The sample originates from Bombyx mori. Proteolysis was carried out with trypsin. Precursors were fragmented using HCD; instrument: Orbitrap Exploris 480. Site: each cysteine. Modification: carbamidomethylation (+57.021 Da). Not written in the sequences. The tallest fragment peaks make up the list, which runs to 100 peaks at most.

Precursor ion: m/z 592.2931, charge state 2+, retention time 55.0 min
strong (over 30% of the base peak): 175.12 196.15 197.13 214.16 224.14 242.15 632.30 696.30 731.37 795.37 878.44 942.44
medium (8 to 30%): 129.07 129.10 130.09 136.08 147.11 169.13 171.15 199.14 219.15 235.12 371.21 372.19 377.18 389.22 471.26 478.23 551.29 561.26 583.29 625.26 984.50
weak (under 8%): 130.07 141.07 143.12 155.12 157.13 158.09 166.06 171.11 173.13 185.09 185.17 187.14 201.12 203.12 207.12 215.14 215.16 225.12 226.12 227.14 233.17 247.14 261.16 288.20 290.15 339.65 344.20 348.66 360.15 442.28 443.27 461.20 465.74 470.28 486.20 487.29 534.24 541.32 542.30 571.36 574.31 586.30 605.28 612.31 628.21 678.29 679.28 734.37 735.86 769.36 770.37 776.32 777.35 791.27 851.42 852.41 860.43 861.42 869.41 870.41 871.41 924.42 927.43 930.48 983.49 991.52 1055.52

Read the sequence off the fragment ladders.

Precursor record: m/z 592.2931 | charge 2+ | neutral mass 1182.572 Da.

y series from the C-terminal end, starting value H2O + H+ (19.018):
y1 175.12: +156.10 = R
y2 290.15: +115.03 = D
y3 377.18: +87.03 = S
y4 478.23: +101.05 = T
y5 625.26: +147.03 = M(+15.99)
y6 696.30: +71.04 = A
y7 795.37: +99.07 = V
y8 942.44: +147.07 = F
y9 1055.52: +113.08 = L/I
The last y ion falls 128.06 short of MH+, which corresponds to Q

b fragments, read from the N-terminus, starting with one proton (1.007):
b2 242.15: +241.14 = a gap that fits L/I + Q (order open)
b3 389.22: +147.07 = F

With a calculated mass of 1182.570 Da, QLFVAM[Oxidation]TSDR is the matched peptide. The mass differences alone cannot distinguish L from I.

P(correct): 99%
Peak assignments:
878.44,y8-CH4SO
696.30,y6
632.30,y6-CH4SO
214.16,a2
942.44,y8
731.37,y7-CH4SO
175.12,y1
224.14,b2-H2O
795.37,y7
242.15,b2
583.29,p-H2O^2
625.26,y5
372.19,b3-NH3
219.15,int FV-CO
478.23,y4
561.26,y5-CH4SO
389.22,b3
371.21,b3-H2O
377.18,y3
471.26,b4-NH3
247.14,int FV
225.12,b2-NH3
470.28,b4-H2O
542.30,b5-NH3
678.29,y6-H2O
461.20,y4-NH3
1055.52,y9
171.11,int VA
158.09,y1-NH3
261.16,int LF
541.32,b5-H2O
143.12,int VA-CO
233.17,int LF-CO
360.15,y3-NH3
777.35,y7-H2O
348.66,y6^2
679.28,y6-NH3
924.42,y8-H2O
290.15,y2
339.65,y6-H2O^2